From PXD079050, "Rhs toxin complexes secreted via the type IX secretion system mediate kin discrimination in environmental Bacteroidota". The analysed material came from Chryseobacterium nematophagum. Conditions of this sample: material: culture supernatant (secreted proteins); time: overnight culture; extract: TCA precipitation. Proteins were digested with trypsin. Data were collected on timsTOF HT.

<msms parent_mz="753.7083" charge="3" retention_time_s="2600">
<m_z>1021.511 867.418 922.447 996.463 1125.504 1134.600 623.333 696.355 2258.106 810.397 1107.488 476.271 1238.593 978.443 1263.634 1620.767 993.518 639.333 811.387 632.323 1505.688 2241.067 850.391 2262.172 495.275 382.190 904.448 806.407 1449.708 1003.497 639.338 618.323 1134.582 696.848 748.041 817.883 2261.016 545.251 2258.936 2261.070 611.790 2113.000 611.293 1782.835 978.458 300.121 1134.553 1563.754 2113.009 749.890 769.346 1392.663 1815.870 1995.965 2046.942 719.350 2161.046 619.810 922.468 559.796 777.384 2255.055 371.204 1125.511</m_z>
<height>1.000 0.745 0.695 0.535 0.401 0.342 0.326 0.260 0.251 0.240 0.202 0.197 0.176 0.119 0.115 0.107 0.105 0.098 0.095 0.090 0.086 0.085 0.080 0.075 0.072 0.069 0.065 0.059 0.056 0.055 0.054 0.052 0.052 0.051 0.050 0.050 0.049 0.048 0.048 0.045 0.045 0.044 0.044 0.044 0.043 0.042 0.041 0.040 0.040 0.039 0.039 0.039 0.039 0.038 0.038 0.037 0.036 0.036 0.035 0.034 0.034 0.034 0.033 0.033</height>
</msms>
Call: MIHIQPSDVLEEGNGYSLEK
Match confidence: high
Chemical formula: C98H155N25O34S
Monoisotopic mass: 2258.0889 Da
Explained intensity: 76%
Cleavages seen: 13 of 19
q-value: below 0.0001
Source protein: Thioredoxin family protein (D1632_11995, A0A3M7L6J4)
Species: Chryseobacterium nematophagum
Order not fixed by the main ion series: M1-H3, P6-D8, S17-E19
What each peak is: {"b9": 1021.511, "y8": 867.418, "b8": 922.447, "y9": 996.463, "y10": 1125.504, "b10": 1134.600, "b5": 623.333, "y6": 696.355, "y7": 810.397, "y10-18": 1107.488, "y4": 476.271, "y11": 1238.593, "b11": 1263.634, "b15": 1620.767, "a9": 993.518, "y5": 639.333, "b11^2+": 632.323, "y8-17": 850.391, "b4": 495.275, "b3": 382.190, "b13": 1449.708, "b9-18": 1003.497, "b12^2+": 696.848, "y11-17^2+ isotope": 611.790, "b19": 2113.000, "y11-17^2+": 611.293, "y9-18": 978.458, "internal PSD": 300.121, "b14": 1563.754}